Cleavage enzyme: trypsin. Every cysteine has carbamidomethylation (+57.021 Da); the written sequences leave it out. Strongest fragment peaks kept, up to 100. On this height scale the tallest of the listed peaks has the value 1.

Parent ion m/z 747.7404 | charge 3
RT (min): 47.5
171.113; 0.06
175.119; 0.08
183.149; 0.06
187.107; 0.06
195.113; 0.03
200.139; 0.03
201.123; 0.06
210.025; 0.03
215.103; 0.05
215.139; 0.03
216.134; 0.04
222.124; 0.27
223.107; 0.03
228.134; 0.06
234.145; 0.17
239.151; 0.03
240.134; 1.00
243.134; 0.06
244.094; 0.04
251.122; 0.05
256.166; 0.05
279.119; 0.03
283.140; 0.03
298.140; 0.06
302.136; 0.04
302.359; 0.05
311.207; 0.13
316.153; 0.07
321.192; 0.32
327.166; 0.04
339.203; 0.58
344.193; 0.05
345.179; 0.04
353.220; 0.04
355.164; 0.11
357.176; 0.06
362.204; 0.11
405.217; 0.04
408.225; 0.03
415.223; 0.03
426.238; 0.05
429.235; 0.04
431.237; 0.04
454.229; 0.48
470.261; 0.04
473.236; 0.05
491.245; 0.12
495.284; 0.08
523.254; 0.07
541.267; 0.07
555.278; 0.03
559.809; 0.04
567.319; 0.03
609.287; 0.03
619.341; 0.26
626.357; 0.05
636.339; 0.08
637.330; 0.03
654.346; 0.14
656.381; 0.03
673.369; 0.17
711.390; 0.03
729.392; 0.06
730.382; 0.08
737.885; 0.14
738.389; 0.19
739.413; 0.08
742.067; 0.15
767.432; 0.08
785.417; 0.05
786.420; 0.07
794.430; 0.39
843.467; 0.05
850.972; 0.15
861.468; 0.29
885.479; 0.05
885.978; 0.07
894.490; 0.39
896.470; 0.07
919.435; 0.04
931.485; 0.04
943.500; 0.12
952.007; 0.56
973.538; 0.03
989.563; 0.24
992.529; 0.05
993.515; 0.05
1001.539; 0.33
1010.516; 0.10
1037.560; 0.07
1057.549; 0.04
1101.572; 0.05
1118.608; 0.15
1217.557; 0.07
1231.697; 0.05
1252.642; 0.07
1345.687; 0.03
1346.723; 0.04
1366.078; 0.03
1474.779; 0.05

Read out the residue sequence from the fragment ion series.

In neutral form, the 3+ precursor at m/z 747.7404 has a mass of 2240.199 Da.

y series, read from the C-terminus, beginning at water plus a proton (19.018):
y2 234.145: +215.127 = a gap (could be K + S, in either order)
y3 362.204: +128.059 = Q
y4 491.245: +129.041 = E
y5 619.341: +128.096 = K
y7 861.468: +242.127 = a gap (could be E + L/I, or K + N, in either order)
y8 989.563: +128.095 = K
y9 1118.608: +129.045 = E
y10 1231.697: +113.089 = L/I
y12 1474.779: +243.082 = a gap (could be D + Q, or E + N, or G + W, in either order)
The gap from the last y ion to the whole peptide (MH+) is 766.43, which corresponds to residues left unassigned

b series, N-terminal end first, starting from the mass of a proton (1.007):
b? 240.134: +239.127 = residues left unassigned
b? 339.203: +99.069 = V
b? 454.229: +115.026 = D
b? 541.267: +87.038 = S
b? 654.346: +113.079 = L/I
b? 767.432: +113.086 = L/I
b? 896.470: +129.038 = E
b? 1010.516: +114.046 = N
b? 1252.642: +242.126 = a gap (could be E + L/I, or K + N, in either order)

These singly charged ions give only part of the sequence: [gap 239.127]VDSLLENLEK[gap 242.127]KEQ[gap 215.127]. L is written for L/I.

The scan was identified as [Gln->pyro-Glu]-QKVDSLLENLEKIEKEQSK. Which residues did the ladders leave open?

Gap 239.127 -> [Gln->pyro-Glu]-QK (239.127)
Gap 242.127 -> IE (242.127)
Gap 215.127 -> SK (215.127)
Whole peptide: calculated 2240.190 Da, measured 2240.199.

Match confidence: 0.99
Fragment annotation: 234.145 y2; 362.204 y3; 491.245 y4; 619.341 y5; 861.468 y7; 431.237 y7^2+; 989.563 y8; 495.284 y8^2+; 1118.608 y9; 559.809 y9^2+; 1231.697 y10; 673.369 y11^2+; 1474.779 y12; 737.885 y12^2+; 794.430 y13^2+; 850.972 y14^2+; 894.490 y15^2+; 952.007 y16^2+; 1001.539 y17^2+; 240.134 b2; 339.203 b3; 454.229 b4; 541.267 b5; 654.346 b6; 767.432 b7; 896.470 b8; 1010.516 b9; 1252.642 b11; 216.134 y2-18; 344.193 y3-18; 345.179 y3-17; 473.236 y4-18; 1101.572 y9-17; 885.479 y15-18^2+; 885.978 y15-17^2+; 943.500 y16-17^2+; 992.529 y17-18^2+; 222.124 b2-18; 223.107 b2-17; 321.192 b3-18; 523.254 b5-18; 636.339 b6-18; 311.207 a3; 426.238 a4; 742.067 precursor-17^3+; 187.107 internal VD-28; 200.139 internal NL-28; 201.123 internal SL; 215.103 internal VD; 215.139 internal LE-28; 228.134 internal NL; 243.134 internal LE; 244.094 internal EN; 298.140 internal DSL-18; 302.136 internal VDS; 316.153 internal DSL; 357.176 internal LEN; 429.235 internal DSLL; 470.261 internal LLEN; 738.389 y12^2+ 13C